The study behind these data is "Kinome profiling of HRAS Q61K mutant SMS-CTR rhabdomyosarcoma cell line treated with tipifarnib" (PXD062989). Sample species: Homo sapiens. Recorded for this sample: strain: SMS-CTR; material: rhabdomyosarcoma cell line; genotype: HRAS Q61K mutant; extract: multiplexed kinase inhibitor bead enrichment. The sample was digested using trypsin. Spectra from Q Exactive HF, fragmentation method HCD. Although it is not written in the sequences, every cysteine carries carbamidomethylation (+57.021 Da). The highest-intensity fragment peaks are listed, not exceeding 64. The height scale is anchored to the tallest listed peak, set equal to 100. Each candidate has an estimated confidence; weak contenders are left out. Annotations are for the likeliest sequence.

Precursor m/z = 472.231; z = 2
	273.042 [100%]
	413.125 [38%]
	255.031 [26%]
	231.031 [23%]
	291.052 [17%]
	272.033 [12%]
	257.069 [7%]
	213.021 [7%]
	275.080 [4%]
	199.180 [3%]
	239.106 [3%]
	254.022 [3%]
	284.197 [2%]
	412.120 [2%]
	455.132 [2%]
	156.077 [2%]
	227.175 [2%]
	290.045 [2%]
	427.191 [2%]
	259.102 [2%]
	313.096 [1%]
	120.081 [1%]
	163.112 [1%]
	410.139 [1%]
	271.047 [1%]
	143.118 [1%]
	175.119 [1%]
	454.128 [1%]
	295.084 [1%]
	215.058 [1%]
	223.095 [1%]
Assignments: none
ID: unknown
Measured neutral mass: 942.447 Da